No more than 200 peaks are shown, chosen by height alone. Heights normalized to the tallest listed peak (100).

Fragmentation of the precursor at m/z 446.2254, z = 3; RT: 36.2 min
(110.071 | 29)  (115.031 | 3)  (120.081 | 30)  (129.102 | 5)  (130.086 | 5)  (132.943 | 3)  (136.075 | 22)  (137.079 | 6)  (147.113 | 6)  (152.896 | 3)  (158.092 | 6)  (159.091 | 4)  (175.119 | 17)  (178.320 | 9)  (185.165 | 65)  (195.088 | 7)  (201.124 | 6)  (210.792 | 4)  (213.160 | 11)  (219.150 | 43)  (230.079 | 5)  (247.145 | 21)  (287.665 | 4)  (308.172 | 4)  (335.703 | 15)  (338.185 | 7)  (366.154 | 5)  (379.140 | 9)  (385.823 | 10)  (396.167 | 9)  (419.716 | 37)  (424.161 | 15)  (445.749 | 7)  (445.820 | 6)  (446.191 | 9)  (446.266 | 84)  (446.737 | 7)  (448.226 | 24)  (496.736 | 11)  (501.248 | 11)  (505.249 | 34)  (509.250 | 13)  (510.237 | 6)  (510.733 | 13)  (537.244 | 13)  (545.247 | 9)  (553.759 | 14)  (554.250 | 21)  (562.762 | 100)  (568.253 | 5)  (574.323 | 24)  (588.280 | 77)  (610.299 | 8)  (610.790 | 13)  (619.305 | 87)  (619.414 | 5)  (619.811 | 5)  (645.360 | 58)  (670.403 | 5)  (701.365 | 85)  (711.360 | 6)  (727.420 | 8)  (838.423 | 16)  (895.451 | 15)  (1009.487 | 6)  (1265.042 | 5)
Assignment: VLDNGHLSYYR
Reliability: confident
Elemental formula: C60H89N17O18
Mass error: -2.1 ppm
Intensity explained: 62%
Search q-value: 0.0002
Protein: BY PROTMAP: gi|647398251|emb|CDR41975.1| RHTO0S06e08416g2_1 [Rhodosporidium toruloides] (FGENESH: predicted gene_3.517, A0A0K3CCC4)
Protein positions: 388-398
Observed mass: 1335.654 Da
Termini: one end was not made by the enzyme
Residues whose order the peaks leave open: none
Ions assigned: y1 (175.119); y2 (338.185); y3 (501.248); y4 (588.280); y5 (701.365); y6 (838.423); y6(2+) (419.716); y7 (895.451); y7(2+) (448.226); y8 (1009.487); y8(2+) (505.249); y9(2+) (562.762); y10(2+) (619.305); b2 (213.160); y1-17 (158.092); y8-17(2+) (496.736); y9-18(2+) (553.759); y9-17(2+) (554.250); y10-18(2+) (610.299); y10-17(2+) (610.790); a2 (185.165); int. GH (195.088); int. LS (201.124); int. DN (230.079); int. GHL (308.172); int. DNGH (424.161); imm. H (110.071); imm. Y (136.075); imm. Y isotope (137.079); y10(2+) isotope (619.811)

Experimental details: Species listed for the study: Yarrowia lipolytica and Rhodotorula toruloides. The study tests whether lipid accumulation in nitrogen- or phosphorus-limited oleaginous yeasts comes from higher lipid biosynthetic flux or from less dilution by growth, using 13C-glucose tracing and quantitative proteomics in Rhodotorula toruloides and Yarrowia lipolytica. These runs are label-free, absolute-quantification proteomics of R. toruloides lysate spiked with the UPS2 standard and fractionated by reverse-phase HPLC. The protease used was trypsin. Frag. method: HCD.